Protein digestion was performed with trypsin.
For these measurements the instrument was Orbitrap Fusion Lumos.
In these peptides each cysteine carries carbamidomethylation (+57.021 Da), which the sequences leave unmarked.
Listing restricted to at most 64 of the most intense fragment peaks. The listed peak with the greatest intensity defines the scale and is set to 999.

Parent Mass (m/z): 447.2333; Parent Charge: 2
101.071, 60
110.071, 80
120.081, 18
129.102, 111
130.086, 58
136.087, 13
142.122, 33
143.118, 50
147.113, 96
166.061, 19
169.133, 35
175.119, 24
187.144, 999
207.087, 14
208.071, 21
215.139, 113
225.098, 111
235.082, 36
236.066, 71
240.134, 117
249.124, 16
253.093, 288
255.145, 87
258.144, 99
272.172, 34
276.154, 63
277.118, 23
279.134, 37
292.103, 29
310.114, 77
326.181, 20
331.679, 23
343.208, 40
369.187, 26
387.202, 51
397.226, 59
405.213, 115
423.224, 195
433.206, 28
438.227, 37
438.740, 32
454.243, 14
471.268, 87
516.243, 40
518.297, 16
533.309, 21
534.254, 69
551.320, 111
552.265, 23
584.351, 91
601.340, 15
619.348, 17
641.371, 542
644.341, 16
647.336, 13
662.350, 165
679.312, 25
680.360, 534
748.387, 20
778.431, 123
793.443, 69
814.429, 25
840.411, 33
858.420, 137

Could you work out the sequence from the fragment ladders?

Converting the precursor at m/z 447.2333 (2+) to neutral mass gives 892.452 Da.

From a start of water plus a proton (19.018), the y ions read from the C-terminal end:
y1 175.119: +156.101 = R
y2 272.172: +97.053 = P
y3 343.208: +71.036 = A
y4 471.268: +128.060 = Q
y5 584.351: +113.083 = L/I
y6 641.371: +57.020 = G
y7 778.431: +137.060 = H
Interval from the last y ion to the full peptide (MH+): 115.03 = D

We read the b series from the N-terminus, starting from a proton (1.007):
b2 253.093: +252.086 = perhaps D + H (order unknown)
b3 310.114: +57.021 = G

With a calculated mass of 892.452 Da, DHGLQAPR is the matched peptide. Telling L from I takes more than these masses.

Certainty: 99%
Labelled peaks: imm. Q = 101.071, imm. H = 110.071, y1 = 175.119, a2 = 225.098, b2-H2O = 235.082, b2 = 253.093, y2-NH3 = 255.145, y2 = 272.172, b3-H2O = 292.103, b3 = 310.114, y3-NH3 = 326.181, y3 = 343.208, precursor-H2O++ = 438.227, y4-NH3 = 454.243, y4 = 471.268, y5 = 584.351, y6 = 641.371, y7 = 778.431